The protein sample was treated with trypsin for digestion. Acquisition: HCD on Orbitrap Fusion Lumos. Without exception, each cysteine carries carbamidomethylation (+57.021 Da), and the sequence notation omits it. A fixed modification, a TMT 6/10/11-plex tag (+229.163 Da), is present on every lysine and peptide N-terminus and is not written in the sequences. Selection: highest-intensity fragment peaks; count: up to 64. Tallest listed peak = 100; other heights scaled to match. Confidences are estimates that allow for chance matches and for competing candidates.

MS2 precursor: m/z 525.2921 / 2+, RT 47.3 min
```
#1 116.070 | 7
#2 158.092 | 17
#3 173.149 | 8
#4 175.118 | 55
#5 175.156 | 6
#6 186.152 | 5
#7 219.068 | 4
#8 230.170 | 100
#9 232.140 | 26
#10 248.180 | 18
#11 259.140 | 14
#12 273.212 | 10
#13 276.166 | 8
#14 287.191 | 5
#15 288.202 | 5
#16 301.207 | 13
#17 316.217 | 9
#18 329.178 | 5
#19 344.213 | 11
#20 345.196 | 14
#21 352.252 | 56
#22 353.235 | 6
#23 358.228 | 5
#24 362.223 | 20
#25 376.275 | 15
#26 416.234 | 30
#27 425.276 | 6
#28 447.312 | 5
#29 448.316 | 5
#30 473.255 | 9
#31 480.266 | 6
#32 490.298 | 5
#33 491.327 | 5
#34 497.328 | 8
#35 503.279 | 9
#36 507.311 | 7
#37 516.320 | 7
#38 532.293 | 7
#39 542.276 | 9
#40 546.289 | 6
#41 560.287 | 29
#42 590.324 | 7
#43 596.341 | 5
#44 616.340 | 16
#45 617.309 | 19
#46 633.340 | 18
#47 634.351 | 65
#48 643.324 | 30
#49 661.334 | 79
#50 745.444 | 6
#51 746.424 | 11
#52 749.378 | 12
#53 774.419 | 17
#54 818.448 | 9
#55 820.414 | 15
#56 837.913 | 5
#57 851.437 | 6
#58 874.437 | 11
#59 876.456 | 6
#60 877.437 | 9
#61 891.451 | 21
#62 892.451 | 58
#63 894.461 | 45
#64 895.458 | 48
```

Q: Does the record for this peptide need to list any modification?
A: No reportable modification.

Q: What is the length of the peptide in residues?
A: A total of 8 residues.

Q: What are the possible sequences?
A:
1. ADGSTITR (confidence 0.99)

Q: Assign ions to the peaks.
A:
| m/z | ion |
|---|---|
| 175.118 | y1 |
| 276.166 | y2 |
| 490.298 | y4 |
| 634.351 | y6 |
| 749.378 | y7 |
| 301.207 | b1 |
| 416.234 | b2 |
| 473.255 | b3 |
| 560.287 | b4 |
| 661.334 | b5 |
| 774.419 | b6 |
| 158.092 | y1-NH3 |
| 259.140 | y2-NH3 |
| 616.340 | y6-H2O |
| 542.276 | b4-H2O |
| 643.324 | b5-H2O |
| 273.212 | a1 |
| 532.293 | a4 |
| 633.340 | a5 |
| 746.424 | a6 |
| 230.170 | intact tag |

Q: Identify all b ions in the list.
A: b1, b2, b3, b4, b5 and b6.

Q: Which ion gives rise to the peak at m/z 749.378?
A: That peak, m/z 749.378, is y7: the last 7 residues (DGSTITR), charge 1+.

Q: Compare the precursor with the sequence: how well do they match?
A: Error -1.8 ppm vs. calculated m/z 525.2931.